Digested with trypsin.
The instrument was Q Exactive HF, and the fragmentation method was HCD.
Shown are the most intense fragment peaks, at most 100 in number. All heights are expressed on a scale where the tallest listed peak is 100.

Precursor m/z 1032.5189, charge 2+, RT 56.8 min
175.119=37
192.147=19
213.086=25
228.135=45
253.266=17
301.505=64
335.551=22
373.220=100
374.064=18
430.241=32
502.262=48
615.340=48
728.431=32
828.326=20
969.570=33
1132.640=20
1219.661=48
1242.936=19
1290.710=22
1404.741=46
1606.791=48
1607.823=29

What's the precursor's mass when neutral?
Applying (m/z − 1.00728) × 2 yields 2063.023 Da.

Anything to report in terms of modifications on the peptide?
Modifications to report: none.

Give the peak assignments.
175.119 -> y1+, 373.220 -> y3+, 502.262 -> y4+, 615.340 -> y5+, 728.431 -> y6+, 969.570 -> y8+, 1132.640 -> y9+, 1219.661 -> y10+, 1290.710 -> y11+, 1404.741 -> y13+, 1606.791 -> y15+, 228.135 -> b2+, 828.326 -> b9-NH3+

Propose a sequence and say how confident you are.
INETSDGGASYLQLLEPTR, probability 0.99

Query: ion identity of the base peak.
The peak at m/z 373.220 comes from y3+, that is, the last 3 residues (PTR), charge 1+.

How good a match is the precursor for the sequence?
Calculated m/z 1032.5158 implies an error of +3.0 ppm.